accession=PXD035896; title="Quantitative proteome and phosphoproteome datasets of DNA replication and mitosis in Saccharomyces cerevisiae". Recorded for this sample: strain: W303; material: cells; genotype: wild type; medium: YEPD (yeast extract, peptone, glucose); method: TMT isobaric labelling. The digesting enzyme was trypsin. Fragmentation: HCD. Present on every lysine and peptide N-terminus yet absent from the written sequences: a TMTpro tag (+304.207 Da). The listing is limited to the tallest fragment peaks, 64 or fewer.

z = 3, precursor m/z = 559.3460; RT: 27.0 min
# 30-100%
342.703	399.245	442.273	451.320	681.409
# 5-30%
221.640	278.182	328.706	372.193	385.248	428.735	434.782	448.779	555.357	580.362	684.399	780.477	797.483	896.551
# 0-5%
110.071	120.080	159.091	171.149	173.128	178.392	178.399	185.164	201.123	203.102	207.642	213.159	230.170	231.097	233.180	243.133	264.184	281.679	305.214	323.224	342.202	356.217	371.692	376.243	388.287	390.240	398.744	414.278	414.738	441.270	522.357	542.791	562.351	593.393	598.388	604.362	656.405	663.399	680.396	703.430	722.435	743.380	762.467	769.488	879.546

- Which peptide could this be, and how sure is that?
  HIELVVTEK
How sure: 0.99

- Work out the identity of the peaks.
  * 342.703 = b3²⁺
* 399.245 = b4²⁺
* 442.273 = b1
* 681.409 = y3
* 451.320 = y1
* 684.399 = b3
* 780.477 = y4
* 580.362 = y2
* 797.483 = b4
* 278.182 = b2²⁺
* 555.357 = b2
* 896.551 = b5
* 448.779 = b5²⁺
* 221.640 = b1²⁺
* 414.278 = a1
* 305.214 = tag ion
* 879.546 = y5
* 562.351 = y2-H2O
* 203.102 = int. TE-CO
* 243.133 = int. IE
* 769.488 = a4
* 185.164 = int. LV-CO
* 201.123 = int. VT
* 762.467 = y4-H2O
* 213.159 = int. LV
* 173.128 = int. VT-CO
* 663.399 = y3-H2O
* 656.405 = a3
* 342.202 = int. ELV
* 356.217 = int. IEL
* 231.097 = int. TE
* 441.270 = int. ELVV
* 390.240 = b4-H2O²⁺
* 110.071 = immonium H
* 281.679 = y2-H2O²⁺

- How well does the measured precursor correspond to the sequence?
  The calculated m/z is 559.3461, so the error is -0.2 ppm.

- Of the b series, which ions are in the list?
  b1, b2, b3, b4 and b5.

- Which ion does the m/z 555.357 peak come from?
  It is b2 at m/z 555.357: the first 2 residues (HI), charge 1+.